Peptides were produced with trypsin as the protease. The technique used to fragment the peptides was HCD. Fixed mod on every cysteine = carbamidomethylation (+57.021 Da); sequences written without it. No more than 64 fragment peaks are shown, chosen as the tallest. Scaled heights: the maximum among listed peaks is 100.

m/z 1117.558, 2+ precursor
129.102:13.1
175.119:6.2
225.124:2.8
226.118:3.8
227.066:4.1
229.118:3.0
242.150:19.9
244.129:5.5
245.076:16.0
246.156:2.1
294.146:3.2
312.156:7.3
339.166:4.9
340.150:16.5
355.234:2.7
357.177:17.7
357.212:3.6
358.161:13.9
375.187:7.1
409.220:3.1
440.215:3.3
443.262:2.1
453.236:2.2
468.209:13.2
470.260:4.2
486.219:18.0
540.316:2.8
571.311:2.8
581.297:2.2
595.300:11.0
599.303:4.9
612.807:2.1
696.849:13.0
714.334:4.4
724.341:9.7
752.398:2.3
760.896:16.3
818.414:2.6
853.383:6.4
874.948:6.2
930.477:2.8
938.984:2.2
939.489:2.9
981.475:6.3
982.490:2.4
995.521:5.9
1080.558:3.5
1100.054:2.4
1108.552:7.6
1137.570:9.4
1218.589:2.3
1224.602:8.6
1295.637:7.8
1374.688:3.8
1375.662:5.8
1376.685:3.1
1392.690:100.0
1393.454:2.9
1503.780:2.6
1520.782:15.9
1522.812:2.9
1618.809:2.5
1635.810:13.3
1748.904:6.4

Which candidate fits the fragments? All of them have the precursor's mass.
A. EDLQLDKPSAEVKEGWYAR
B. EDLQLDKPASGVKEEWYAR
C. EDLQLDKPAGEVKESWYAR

EDLQLDKPASGVKEEWYAR, candidate B. Tally of matched b and y ions: 22 for A, 28 for B and 23 for C.

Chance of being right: 99%
Fragment assignments: y(12) = 1392.690; int LQ = 242.150; b(4) = 486.219; int DLQ = 357.177; b(3)-H2O = 340.150; y(13)++ = 760.896; b(2) = 245.076; y(13) = 1520.782; b(3) = 358.161; y(14) = 1635.810; b(4)-H2O = 468.209; y(12)++ = 696.849; y(4) = 595.300; y(5) = 724.341; y(9) = 1137.570; y(10) = 1224.602; y(11) = 1295.637; precursor-H2O++ = 1108.552; y(15) = 1748.904; y(6) = 853.383; y(7) = 981.475; y(15)++ = 874.948; y(1) = 175.119; y(17)++ = 995.521; y(12)-NH3 = 1375.662; int DK = 244.129; b(5) = 599.303; b(6) = 714.334; int DLQL = 470.260; b(2)-H2O = 227.066; y(12)-H2O = 1374.688; int LDK = 357.212; y(8) = 1080.558; y(3) = 409.220; int DL = 229.118; b(8) = 939.489; a(5) = 571.311; y(16)-NH3++ = 930.477; int PASGVK = 540.316; int LQL = 355.234; y(14)++ = 818.414; b(5)-H2O = 581.297; y(16)++ = 938.984; y(2) = 246.156; y(10)++ = 612.807